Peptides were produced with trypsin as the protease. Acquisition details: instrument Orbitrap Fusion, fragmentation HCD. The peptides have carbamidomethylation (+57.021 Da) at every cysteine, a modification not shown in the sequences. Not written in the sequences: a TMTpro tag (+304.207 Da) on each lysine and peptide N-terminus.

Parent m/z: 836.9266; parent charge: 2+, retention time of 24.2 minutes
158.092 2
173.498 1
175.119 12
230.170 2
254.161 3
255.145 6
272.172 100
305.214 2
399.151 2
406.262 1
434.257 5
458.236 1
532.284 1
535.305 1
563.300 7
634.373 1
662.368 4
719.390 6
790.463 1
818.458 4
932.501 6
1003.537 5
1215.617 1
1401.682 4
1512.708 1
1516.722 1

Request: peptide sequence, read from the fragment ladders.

Precursor neutral mass is 1671.839 Da (m/z 836.9266, charge state 2+).

y series (read from the C-terminus; start 19.018, water plus a proton):
y1 175.119: +156.101 = R
y2 272.172: +97.053 = P
y 458.236: +186.064 = a gap that fits W, or A + D, or E + G (order open)
Step from the final y ion to the whole peptide (MH+): 1214.61 = residues left unassigned

b fragments, read from the N-terminus, starting with one proton (1.007):
b1 434.257: +433.250 = E with the terminal +304.21
b2 563.300: +129.043 = E
b3 662.368: +99.068 = V
b4 719.390: +57.022 = G
b5 818.458: +99.068 = V
b6 932.501: +114.043 = N
b7 1003.537: +71.036 = A
b9 1215.617: +212.080 = a gap that fits D + P (order open)
b 1401.682: +186.065 = a gap that fits W, or A + D, or E + G (order open)
The last b ion falls 253.15 short of MH+ minus water, which corresponds to a gap that fits P + R (order open)

These steps get as far as EEVGVNA(212.080 Da)(186.065 Da)PR, leaving the gaps open.

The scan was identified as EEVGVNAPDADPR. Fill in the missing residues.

Gap 212.080 -> PD (212.080)
Gap 186.065 -> AD (186.064)
Peptide mass: 1671.839 Da (calculated).

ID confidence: very strong
Marked peaks:
y2: 272.172
y1: 175.119
b2: 563.300
y2-NH3: 255.145
b4: 719.390
b6: 932.501
b1: 434.257
b7: 1003.537
b3: 662.368
b5: 818.458
b11: 1401.682
y2-H2O: 254.161
PDAD internal: 399.151
whole tag: 305.214
y1-NH3: 158.092
y4: 458.236
a5: 790.463
a1: 406.262
a3: 634.373
b9: 1215.617
a2: 535.305